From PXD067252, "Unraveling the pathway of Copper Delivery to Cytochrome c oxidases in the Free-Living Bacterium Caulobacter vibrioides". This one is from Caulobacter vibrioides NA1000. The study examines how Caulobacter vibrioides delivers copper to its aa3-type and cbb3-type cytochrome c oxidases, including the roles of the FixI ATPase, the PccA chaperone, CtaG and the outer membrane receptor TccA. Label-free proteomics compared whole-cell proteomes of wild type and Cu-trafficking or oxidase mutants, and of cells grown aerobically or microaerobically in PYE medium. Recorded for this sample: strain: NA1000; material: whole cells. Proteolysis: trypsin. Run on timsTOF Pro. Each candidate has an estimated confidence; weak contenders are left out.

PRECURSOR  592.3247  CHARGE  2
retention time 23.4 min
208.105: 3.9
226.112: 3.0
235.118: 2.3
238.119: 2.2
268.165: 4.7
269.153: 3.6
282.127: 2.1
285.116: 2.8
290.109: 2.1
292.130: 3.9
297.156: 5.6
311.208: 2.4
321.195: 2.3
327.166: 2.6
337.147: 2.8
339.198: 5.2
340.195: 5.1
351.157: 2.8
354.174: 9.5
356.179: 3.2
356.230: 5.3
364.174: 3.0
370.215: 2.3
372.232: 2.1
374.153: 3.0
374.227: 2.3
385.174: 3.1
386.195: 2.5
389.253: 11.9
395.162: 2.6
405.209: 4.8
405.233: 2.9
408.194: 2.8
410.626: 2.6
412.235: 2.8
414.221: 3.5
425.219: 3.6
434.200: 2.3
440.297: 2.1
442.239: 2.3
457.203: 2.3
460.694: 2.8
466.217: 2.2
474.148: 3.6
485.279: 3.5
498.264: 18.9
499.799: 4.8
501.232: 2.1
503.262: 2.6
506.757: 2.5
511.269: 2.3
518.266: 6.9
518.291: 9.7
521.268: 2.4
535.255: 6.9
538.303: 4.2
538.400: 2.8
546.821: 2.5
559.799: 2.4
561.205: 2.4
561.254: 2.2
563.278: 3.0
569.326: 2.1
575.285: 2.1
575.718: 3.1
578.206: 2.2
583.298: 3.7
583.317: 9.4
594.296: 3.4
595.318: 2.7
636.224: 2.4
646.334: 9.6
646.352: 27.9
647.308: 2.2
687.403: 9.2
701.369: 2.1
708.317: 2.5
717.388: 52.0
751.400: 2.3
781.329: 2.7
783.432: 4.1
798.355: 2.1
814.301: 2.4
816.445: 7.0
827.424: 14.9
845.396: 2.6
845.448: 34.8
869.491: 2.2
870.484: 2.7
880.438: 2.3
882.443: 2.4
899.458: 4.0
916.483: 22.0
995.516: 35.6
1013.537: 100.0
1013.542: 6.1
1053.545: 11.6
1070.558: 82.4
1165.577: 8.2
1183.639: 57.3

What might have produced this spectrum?
IGPAQAQETIR [0.99]

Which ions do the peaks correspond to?
- 268.165: b3
- 297.156: internal PAQ
- 321.195: b4-H2O
- 354.174: internal GPAQ
- 389.253: y3
- 414.221: y7-H2O²⁺
- 457.203: internal QAQE
- 498.264: y9-H2O²⁺
- 518.291: y4
- 521.268: b6-NH3
- 538.303: b6
- 583.317: precursor-H2O²⁺
- 646.352: y5
- 717.388: y6
- 845.448: y7
- 899.458: y8-NH3
- 916.483: y8
- 1013.537: y9
- 1070.558: y10
- 1183.639: precursor